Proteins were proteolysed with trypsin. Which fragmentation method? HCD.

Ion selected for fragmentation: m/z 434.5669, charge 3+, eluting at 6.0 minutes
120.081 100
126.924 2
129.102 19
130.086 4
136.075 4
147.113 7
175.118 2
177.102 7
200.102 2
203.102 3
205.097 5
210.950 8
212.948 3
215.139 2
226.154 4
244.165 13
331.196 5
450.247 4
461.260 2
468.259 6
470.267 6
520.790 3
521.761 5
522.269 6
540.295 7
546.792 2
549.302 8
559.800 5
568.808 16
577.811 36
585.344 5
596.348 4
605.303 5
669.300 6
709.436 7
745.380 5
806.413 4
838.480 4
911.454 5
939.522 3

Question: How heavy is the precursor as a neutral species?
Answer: Computed: 1300.679 Da. Method: (m/z − 1.00728) × 3.

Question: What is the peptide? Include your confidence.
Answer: FGGTTELKHSPK
Conf.: 99%

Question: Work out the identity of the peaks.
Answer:
y(1)+: 147.113
y(2)+: 244.165
y(3)+: 331.196
y(4)+: 468.259
y(5)+: 596.348
y(6)+: 709.436
y(7)+: 838.480
y(8)+: 939.522
y(8)++: 470.267
y(9)++: 520.790
y(10)++: 549.302
y(11)++: 577.811
b(2)+: 205.097
y(1)-H2O+: 129.102
y(1)-NH3+: 130.086
y(2)-H2O+: 226.154
y(4)-H2O+: 450.247
y(8)-H2O++: 461.260
y(10)-H2O++: 540.295
y(11)-H2O++: 568.808
a(2)+: 177.102
internal TT: 203.102
immonium F: 120.081

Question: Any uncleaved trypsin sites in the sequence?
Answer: Missed sites: 1, after K8.

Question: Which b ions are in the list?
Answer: b2.

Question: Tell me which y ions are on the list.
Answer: y1, y2, y3, y4, y5, y6, y7, y8, y9, y10 and y11.

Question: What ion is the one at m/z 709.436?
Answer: m/z 709.436 is identified as y(6)+, representing the last 6 residues (LKHSPK), charge 1+.